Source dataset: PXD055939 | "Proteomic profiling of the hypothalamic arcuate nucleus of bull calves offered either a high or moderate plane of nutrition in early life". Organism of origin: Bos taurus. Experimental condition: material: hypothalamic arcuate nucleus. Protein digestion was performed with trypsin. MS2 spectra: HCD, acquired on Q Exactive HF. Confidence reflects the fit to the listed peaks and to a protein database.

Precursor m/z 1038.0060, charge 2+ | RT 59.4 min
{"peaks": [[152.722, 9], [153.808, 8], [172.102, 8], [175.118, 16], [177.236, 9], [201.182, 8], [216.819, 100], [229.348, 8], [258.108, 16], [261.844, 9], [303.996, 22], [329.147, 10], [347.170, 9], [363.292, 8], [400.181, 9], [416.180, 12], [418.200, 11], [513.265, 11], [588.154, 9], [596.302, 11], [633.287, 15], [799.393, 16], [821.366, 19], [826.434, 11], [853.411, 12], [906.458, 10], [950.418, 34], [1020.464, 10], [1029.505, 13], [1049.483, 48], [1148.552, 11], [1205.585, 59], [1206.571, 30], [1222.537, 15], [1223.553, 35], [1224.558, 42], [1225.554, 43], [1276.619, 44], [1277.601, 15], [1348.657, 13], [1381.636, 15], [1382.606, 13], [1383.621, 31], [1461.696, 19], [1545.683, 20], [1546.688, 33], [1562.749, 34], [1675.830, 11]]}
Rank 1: AEGAALTNAAGVVESTSQAGDR
Reliability: 0.99
Precursor mass error: +2.3 ppm | Matched intensity: 44% | Protein: Protein kinase C and casein kinase substrate in neurons protein 1 (PACSIN1, A7MBI0) | Location: 323-344 | Observed mass: 2073.997 Da | Order taken from the database: A1-G3, N8-A9, S15-T16, S17-Q18, G20-D21
Peaks accounted for:
| m/z | ion |
|---|---|
| 175.118 | y1 |
| 258.108 | b3 |
| 329.147 | b4 |
| 347.170 | y3 |
| 400.181 | b5 |
| 418.200 | y4 |
| 513.265 | b6 |
| 596.302 | b7-H2O |
| 633.287 | y6 |
| 799.393 | b9 |
| 821.366 | y8 |
| 853.411 | b10-NH3 |
| 950.418 | y9 |
| 1029.505 | p-NH3 2+ |
| 1049.483 | y10 |
| 1148.552 | y11 |
| 1205.585 | y12 |
| 1276.619 | y13 |
| 1461.696 | y15 |
| 1562.749 | y16 |
| 1675.830 | y17 |